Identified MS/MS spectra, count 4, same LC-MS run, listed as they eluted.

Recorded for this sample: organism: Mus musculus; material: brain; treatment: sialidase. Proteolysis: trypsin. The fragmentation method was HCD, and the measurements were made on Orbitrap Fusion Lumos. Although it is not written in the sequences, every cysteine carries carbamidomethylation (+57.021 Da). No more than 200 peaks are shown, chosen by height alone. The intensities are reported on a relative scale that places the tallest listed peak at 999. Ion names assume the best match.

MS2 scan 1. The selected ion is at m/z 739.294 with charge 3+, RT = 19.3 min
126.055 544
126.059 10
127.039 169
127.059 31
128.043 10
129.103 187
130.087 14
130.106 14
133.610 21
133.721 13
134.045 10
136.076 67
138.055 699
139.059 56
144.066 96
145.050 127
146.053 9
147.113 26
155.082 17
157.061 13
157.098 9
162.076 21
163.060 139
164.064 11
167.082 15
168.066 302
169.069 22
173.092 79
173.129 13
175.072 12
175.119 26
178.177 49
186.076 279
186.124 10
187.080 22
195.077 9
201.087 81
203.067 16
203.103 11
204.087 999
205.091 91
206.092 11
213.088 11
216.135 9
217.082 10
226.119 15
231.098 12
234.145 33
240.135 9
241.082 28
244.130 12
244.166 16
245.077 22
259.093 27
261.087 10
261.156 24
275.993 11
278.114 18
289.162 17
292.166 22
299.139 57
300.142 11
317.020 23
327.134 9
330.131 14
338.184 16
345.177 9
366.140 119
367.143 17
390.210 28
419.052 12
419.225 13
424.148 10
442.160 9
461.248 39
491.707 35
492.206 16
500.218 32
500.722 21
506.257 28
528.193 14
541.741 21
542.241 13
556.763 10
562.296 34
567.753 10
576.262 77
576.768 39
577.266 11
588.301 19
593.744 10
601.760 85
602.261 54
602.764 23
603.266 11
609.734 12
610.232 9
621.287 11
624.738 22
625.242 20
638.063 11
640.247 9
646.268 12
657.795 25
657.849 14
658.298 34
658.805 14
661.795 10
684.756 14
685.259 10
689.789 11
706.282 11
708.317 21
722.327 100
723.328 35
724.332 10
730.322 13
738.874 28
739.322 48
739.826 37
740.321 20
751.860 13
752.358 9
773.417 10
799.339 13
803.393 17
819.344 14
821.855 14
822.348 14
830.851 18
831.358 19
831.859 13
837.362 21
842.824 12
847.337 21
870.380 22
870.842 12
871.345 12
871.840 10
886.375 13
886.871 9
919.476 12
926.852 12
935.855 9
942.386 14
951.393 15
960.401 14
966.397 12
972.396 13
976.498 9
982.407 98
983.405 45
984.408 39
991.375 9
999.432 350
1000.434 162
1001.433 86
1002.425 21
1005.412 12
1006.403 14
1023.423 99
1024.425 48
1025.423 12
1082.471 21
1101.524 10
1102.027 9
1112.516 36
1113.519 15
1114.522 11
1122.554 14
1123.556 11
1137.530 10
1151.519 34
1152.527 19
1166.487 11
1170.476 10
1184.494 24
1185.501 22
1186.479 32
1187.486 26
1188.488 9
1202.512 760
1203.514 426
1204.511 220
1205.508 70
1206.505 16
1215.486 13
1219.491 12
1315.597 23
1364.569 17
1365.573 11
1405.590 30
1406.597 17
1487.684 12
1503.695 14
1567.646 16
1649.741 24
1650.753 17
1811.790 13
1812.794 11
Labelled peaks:
immonium Y	136.076
oxonium HexNAc fragment	138.055
oxonium HexNAc fragment iso1	139.059
oxonium HexNAc fragment	144.066
int. TA-H2O	155.082
oxonium HexNAc-2H2O	168.066
oxonium HexNAc-2H2O iso1	169.069
int. TA	173.092
y1	175.119
oxonium HexNAc-H2O	186.076
oxonium HexNAc-H2O iso1	187.080
oxonium HexNAc	204.087
oxonium HexNAc iso1	205.091
oxonium HexNAc iso2	206.092
b2	278.114
y2	289.162
oxonium HexHexNAc	366.140
oxonium HexHexNAc iso1	367.143
y3	390.210
y4	461.248
Y0++	500.218
Y0++ iso1	500.722
oxonium Hex2HexNAc	528.193
y5	562.296
Y1++	601.760
Y1++ iso1	602.261
Y1++ iso2	602.764
Y1++ iso3	603.266
y6	722.327
y6 iso1	723.328
y6 iso2	724.332
y7-NH3	819.344
Y0	999.432
Y0 iso1	1000.434
Y0 iso2	1001.433
Y1	1202.512
Y1 iso1	1203.514
Y1 iso2	1204.511
Y1 iso3	1205.508
Y2	1405.590
Y2 iso1	1406.597
Y3	1567.646
Rank 1: YN[+1216.4229]CTATNR
Confidence: probable

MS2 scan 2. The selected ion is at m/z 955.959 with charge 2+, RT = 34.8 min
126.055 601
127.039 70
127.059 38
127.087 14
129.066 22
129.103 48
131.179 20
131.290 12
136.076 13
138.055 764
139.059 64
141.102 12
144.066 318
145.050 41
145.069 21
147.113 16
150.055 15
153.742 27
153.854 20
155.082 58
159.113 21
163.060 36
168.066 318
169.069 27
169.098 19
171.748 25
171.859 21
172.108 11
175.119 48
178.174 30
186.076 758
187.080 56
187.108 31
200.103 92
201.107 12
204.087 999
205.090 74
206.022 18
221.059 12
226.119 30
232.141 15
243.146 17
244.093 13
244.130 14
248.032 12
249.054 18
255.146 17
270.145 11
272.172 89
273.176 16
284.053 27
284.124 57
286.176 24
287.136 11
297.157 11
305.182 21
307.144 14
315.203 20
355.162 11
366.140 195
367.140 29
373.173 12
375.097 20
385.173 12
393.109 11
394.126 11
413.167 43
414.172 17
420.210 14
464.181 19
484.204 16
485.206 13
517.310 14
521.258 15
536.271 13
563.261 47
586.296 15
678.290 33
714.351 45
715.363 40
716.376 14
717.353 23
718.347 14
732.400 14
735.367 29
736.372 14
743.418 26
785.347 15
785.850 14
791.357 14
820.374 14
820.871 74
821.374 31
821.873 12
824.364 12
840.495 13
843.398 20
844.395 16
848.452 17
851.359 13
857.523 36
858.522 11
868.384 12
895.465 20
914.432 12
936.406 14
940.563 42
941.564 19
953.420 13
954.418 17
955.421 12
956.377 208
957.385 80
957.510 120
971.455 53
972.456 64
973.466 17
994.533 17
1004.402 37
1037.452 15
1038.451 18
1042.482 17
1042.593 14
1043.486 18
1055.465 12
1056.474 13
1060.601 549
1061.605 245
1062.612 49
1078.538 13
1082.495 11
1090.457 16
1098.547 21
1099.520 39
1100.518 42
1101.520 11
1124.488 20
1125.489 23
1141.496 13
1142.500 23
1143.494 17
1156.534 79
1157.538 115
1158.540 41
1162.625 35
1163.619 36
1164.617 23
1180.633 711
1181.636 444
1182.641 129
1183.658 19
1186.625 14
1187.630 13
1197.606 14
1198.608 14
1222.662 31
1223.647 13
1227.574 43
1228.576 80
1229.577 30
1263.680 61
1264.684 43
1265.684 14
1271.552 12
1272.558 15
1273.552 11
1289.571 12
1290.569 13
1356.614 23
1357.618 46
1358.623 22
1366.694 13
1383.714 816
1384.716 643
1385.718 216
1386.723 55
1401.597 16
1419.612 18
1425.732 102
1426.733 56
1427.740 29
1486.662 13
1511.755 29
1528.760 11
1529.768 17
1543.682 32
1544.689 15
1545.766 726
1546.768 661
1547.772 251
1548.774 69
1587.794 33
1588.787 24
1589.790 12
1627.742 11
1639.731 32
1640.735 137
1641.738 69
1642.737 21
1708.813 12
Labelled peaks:
oxonium HexNAc fragment	138.055
oxonium HexNAc fragment iso1	139.059
oxonium HexNAc fragment	144.066
oxonium HexNAc fragment iso1	145.069
a2	159.113
oxonium HexNAc-2H2O	168.066
oxonium HexNAc-2H2O iso1	169.069
b2-H2O	169.098
int. QA-CO	172.108
y1	175.119
oxonium HexNAc-H2O	186.076
oxonium HexNAc-H2O iso1	187.080
b2	187.108
int. QA	200.103
int. QA iso1	201.107
oxonium HexNAc	204.087
oxonium HexNAc iso1	205.090
y2	232.141
b3	286.176
int. SQA	287.136
oxonium HexHexNAc	366.140
oxonium HexHexNAc iso1	367.140
y5	517.310
b7-H2O	717.353
b7	735.367
b7 iso1	736.372
b8	848.452
y8	895.465
y9	994.533
Y0	1180.633
Y0 iso1	1181.636
Y0 iso2	1182.641
Y1	1383.714
Y1 iso1	1384.716
Y1 iso2	1385.718
Y1 iso3	1386.723
Rank 1: SVVYSQAITGR plus O-linked sugar of composition HexNAc2Hex2 (+730.264 Da), site not determined
Confidence: probable

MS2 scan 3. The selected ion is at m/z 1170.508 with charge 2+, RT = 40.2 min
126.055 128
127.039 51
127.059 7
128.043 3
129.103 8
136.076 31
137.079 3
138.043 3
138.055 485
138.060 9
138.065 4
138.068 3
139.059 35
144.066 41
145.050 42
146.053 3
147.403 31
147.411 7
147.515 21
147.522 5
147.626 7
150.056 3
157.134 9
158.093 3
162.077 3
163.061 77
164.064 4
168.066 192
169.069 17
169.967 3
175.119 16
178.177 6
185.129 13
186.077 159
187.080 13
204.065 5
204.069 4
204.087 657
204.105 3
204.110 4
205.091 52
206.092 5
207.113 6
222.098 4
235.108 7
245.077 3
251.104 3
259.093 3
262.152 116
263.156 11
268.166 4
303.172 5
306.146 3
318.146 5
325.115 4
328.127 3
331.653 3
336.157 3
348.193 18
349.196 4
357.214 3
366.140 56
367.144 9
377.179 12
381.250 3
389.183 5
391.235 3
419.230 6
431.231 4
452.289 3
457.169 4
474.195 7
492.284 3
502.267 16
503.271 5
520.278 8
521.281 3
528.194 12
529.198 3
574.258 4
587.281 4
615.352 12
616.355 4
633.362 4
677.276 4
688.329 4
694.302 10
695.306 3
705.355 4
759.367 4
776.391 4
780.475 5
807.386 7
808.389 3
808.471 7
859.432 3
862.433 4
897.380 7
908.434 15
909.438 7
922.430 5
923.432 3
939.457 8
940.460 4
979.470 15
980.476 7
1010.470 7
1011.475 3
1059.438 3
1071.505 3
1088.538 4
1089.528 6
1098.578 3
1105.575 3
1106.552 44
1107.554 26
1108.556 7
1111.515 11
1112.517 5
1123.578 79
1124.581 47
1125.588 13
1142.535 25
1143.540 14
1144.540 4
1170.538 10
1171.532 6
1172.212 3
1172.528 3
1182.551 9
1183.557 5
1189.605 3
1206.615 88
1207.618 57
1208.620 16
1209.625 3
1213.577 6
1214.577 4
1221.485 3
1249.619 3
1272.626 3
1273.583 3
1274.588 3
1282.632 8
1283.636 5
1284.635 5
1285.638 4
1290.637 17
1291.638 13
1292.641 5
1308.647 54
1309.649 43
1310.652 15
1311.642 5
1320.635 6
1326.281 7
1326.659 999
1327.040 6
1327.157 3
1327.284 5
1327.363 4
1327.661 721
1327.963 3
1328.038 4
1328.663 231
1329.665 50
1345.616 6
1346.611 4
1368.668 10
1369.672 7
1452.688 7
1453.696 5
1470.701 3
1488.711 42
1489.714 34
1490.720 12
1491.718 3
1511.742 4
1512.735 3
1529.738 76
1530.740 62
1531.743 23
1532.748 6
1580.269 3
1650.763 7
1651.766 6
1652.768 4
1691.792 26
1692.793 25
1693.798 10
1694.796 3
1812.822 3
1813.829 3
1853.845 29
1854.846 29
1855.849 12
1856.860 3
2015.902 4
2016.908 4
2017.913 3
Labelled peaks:
immonium Y	136.076
immonium Y iso1	137.079
oxonium HexNAc fragment	138.055
oxonium HexNAc fragment	144.066
oxonium HexNAc-2H2O	168.066
oxonium HexNAc-2H2O iso1	169.069
y1	175.119
b2	185.129
oxonium HexNAc-H2O	186.077
oxonium HexNAc-H2O iso1	187.080
oxonium HexNAc	204.087
oxonium HexNAc iso1	205.091
oxonium HexNAc iso2	206.092
int. AY-CO	207.113
int. AY	235.108
y2	262.152
y2 iso1	263.156
int. AYA	306.146
int. YAT-H2O	318.146
int. YAT	336.157
b3	348.193
b3 iso1	349.196
oxonium HexHexNAc	366.140
oxonium HexHexNAc iso1	367.144
y3	377.179
b5-H2O	502.267
b5-H2O iso1	503.271
oxonium Hex2HexNAc	528.194
oxonium Hex2HexNAc iso1	529.198
b6-H2O	615.352
b6-H2O iso1	616.355
Y0	1123.578
Y0 iso1	1124.581
Y0 iso2	1125.588
Y1	1326.659
Y2	1529.738
Y2 iso1	1530.740
Y2 iso2	1531.743
Y2 iso3	1532.748
Y3	1691.792
Y3 iso1	1692.793
Y3 iso2	1693.798
Y3 iso3	1694.796
Y4	1853.845
Y4 iso1	1854.846
Y4 iso2	1855.849
Y4 iso3	1856.860
Rank 1: LAYATIN[+1216.4229]DSR
Confidence: probable

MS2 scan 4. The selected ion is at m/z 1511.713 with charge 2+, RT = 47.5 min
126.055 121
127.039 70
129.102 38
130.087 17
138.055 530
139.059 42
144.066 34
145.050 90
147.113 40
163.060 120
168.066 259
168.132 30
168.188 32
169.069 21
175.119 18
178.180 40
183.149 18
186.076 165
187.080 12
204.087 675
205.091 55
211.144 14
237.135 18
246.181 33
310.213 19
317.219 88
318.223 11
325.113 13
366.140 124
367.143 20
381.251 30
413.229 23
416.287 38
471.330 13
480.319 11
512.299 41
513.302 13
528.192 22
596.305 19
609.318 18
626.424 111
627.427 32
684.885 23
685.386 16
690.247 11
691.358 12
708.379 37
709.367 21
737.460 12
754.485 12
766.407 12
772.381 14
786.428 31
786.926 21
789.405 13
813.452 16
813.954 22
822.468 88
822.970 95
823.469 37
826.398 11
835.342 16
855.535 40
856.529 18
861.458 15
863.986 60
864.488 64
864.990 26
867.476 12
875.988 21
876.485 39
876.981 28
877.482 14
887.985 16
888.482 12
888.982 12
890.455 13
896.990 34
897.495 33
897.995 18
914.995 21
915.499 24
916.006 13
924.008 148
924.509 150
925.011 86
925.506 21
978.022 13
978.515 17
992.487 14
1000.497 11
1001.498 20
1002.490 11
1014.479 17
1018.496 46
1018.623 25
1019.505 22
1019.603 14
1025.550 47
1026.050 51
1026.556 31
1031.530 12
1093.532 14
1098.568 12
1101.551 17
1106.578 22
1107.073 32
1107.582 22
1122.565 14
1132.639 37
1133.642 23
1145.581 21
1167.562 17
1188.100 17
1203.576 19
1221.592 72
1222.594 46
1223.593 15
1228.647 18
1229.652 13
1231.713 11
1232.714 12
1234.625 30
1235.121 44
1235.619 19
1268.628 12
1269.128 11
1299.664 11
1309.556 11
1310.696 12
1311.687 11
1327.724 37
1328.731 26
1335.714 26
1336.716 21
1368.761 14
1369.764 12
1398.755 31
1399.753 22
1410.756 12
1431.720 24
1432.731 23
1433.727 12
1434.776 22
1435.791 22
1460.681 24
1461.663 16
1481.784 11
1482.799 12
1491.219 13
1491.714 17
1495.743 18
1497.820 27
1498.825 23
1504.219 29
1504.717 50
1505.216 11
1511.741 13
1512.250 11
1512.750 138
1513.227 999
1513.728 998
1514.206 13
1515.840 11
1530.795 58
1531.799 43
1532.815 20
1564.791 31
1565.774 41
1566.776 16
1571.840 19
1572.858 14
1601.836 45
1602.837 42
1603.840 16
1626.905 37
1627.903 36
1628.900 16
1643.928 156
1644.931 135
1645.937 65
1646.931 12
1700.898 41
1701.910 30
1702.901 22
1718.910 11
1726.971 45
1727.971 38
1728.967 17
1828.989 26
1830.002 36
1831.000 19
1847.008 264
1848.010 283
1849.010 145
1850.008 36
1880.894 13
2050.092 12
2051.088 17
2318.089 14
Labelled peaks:
y1-H2O	129.102
y1-NH3	130.087
oxonium HexNAc fragment	138.055
oxonium HexNAc fragment iso1	139.059
oxonium HexNAc fragment	144.066
y1	147.113
oxonium HexNAc-2H2O	168.066
oxonium HexNAc-2H2O iso1	169.069
int. PL-CO	183.149
oxonium HexNAc-H2O	186.076
oxonium HexNAc-H2O iso1	187.080
oxonium HexNAc	204.087
oxonium HexNAc iso1	205.091
int. PL	211.144
int. HV	237.135
y2	246.181
int. PLV	310.213
y3	317.219
y3 iso1	318.223
oxonium HexHexNAc	366.140
oxonium HexHexNAc iso1	367.143
int. PLVA	381.251
b3	413.229
y4	416.287
int. PLVAV	480.319
b4	512.299
b4 iso1	513.302
oxonium Hex2HexNAc	528.192
b5-NH3	609.318
y6	626.424
y6 iso1	627.427
y12++	684.885
y12++ iso1	685.386
b6-NH3	772.381
b6	789.405
Y0++	822.468
Y0++ iso1	822.970
Y0++ iso2	823.469
y8	855.535
Y1++	924.008
Y1++ iso1	924.509
Y1++ iso2	925.011
Y1++ iso3	925.506
Y2++	1025.550
Y2++ iso1	1026.050
Y2++ iso2	1026.556
Y3++	1106.578
Y3++ iso1	1107.073
Y3++ iso2	1107.582
y10	1132.639
y10 iso1	1133.642
b10	1228.647
b10 iso1	1229.652
b11	1327.724
b11 iso1	1328.731
y12	1368.761
y12 iso1	1369.764
b12	1398.755
b12 iso1	1399.753
b13	1497.820
b13 iso1	1498.825
Y0	1643.928
Y0 iso1	1644.931
Y0 iso2	1645.937
Y0 iso3	1646.931
Y1	1847.008
Y1 iso1	1848.010
Y1 iso2	1849.010
Y1 iso3	1850.008
Rank 1: KFHVN[+1378.4757]YTQPLVAVK
Confidence: probable